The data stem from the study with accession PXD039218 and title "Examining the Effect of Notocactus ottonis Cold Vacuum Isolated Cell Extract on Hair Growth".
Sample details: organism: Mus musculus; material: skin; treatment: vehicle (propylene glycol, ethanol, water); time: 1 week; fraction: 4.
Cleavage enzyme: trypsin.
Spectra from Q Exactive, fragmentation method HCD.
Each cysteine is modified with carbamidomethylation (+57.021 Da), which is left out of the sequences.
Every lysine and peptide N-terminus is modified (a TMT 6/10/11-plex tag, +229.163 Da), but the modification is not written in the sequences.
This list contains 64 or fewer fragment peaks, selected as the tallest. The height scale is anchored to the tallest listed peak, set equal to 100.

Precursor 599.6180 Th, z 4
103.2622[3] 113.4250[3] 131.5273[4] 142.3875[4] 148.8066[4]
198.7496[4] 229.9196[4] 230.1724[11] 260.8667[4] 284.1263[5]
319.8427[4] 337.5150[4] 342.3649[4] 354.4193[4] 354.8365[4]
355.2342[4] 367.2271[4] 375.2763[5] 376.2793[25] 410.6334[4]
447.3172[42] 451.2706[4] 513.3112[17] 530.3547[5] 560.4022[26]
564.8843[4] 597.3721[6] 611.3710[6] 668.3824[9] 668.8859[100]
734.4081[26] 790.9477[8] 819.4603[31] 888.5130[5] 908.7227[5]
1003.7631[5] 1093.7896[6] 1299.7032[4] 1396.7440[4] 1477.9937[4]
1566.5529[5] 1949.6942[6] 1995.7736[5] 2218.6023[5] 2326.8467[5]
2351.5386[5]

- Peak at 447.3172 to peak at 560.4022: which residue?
  They sit 113.0850 apart, and that matches leucine or isoleucine (L/I) (residue mass 113.0841).

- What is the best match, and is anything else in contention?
    TKYSSPVDMLGVVLAK, probability 0.99

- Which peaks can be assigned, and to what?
  b8++ 668.8859 | y2+ 447.3172 | b11++ 819.4603 | b9++ 734.4081 | y3+ 560.4022 | y1+ 376.2793 | b5++ 513.3112 | intact tag 230.1724 | b10++ 790.9477 | b7++ 611.3710

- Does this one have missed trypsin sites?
  1, after K2.